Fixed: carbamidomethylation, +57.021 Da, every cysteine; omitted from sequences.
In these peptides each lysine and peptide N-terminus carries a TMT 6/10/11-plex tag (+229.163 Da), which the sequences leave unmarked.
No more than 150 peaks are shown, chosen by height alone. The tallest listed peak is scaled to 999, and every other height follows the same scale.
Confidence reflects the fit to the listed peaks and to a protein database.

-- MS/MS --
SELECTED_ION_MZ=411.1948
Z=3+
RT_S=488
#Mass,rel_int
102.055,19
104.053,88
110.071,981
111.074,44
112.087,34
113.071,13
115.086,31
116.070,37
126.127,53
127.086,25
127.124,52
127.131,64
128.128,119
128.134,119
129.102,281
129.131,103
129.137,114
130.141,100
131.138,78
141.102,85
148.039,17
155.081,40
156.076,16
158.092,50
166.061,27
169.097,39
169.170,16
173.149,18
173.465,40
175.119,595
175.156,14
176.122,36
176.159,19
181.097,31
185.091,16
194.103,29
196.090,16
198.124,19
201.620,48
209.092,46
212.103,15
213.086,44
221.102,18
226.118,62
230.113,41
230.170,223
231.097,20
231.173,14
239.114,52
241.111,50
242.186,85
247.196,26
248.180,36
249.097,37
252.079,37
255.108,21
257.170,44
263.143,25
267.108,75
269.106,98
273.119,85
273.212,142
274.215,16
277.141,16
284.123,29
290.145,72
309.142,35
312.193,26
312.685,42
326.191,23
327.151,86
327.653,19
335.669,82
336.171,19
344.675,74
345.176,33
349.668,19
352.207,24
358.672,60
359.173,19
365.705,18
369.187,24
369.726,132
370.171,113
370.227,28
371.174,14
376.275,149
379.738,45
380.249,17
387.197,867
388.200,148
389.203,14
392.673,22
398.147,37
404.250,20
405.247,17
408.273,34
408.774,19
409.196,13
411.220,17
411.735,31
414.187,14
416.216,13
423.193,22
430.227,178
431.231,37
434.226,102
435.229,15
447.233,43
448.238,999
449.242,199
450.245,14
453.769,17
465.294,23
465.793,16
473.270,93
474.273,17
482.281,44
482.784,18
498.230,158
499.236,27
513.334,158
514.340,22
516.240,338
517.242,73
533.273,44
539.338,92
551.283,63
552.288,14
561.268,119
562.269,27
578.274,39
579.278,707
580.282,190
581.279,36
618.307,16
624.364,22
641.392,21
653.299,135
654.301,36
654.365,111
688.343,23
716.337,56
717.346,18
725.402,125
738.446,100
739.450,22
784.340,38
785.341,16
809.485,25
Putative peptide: W(diox)MHEPDR, fairly high, 90%
Mass error: -2.3 ppm
Matched intensity: 68%
Taxon: Chaetomium thermophilum
Order taken from the database: none
Peaks accounted for: 175.119: y1+; 290.145: y2+; 387.197: y3+; 194.103: y3++; 516.240: y4+; 653.299: y5+; 327.151: y5++; 784.340: y6+; 392.673: y6++; 448.238: b1+; 579.278: b2+; 716.337: b3+; 358.672: b3++; 423.193: b4++; 158.092: y1-NH3+; 273.119: y2-NH3+; 369.187: y3-H2O+; 370.171: y3-NH3+; 498.230: y4-H2O+; 561.268: b2-H2O+; 349.668: b3-H2O++; 414.187: b4-H2O++; 551.283: a2+; 688.343: a3+; 185.091: int PD-CO; 213.086: int PD; 239.114: int HE-CO; 241.111: int MH-CO; 249.097: int HE-H2O; 267.108: int HE; 269.106: int MH; 398.147: int MHE; 102.055: immonium E; 104.053: immonium M; 110.071: immonium H; 112.087: immonium R-NH3; 230.170: intact tag; 126.127: tag reporter; 127.124: tag reporter; 127.131: tag reporter; 128.128: tag reporter; 128.134: tag reporter; 129.131: tag reporter; 129.137: tag reporter; 130.141: tag reporter; 131.138: tag reporter; 111.074: immonium H iso1; 176.122: y1+ iso1; 231.173: intact tag iso1; 327.653: y5++ iso1; 359.173: b3++ iso1; 371.174: y3-NH3+ iso1; 388.200: y3+ iso1; 389.203: y3+ iso2; 449.242: b1+ iso1; 450.245: b1+ iso2; 499.236: y4-H2O+ iso1; 517.242: y4+ iso1; 552.288: a2+ iso1; 562.269: b2-H2O+ iso1; 580.282: b2+ iso1; 654.301: y5+ iso1; 717.346: b3+ iso1; 785.341: y6+ iso1

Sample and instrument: Source species: Thermochaetoides thermophila. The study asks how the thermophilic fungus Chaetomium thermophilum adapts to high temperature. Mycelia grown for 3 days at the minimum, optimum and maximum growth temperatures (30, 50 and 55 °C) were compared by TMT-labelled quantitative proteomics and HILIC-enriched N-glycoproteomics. Experimental condition: strain: CGMCC 3.17990; material: mycelium; medium: CCM medium; time: 3 days growth; temperature: 30, 50 and 55 °C mixed in one TMT set; fraction: 5. Proteolytic enzyme: trypsin. For these measurements the instrument was Q Exactive Plus and fragmentation was done by HCD.